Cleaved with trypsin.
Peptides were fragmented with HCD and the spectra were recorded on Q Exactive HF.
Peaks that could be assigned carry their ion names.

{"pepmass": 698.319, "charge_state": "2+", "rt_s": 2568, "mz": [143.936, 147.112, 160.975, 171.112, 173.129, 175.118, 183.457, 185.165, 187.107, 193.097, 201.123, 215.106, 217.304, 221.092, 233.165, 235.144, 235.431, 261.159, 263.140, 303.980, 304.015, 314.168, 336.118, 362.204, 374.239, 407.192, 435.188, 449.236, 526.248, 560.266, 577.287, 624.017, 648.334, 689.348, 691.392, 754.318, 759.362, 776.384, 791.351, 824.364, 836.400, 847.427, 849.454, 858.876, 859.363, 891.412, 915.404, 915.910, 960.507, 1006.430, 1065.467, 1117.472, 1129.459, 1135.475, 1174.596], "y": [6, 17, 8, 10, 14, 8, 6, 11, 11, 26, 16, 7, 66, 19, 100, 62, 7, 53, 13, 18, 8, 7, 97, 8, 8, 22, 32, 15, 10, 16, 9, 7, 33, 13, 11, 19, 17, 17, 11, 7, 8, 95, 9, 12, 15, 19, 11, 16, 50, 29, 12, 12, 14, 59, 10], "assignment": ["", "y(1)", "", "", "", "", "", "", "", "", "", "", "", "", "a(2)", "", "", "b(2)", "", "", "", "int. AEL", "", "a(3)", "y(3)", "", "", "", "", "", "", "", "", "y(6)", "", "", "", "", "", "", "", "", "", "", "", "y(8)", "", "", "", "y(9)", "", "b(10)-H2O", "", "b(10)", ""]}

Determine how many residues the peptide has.
A total of 12 residues.

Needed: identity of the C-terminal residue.
Residue: lysine (K).

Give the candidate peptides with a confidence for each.
FLEDSDDAELNK [very strong, 99%]
Probably co-isolated: GYDVIAQAQSGTGK/2 at m/z 697.85, with 221.092 = b(2); 336.118 = b(3); 435.188 = b(4); 449.236 = y(5); 648.334 = y(7); 776.384 = y(8); 847.427 = y(9); 960.507 = y(10); 1174.596 = y(12)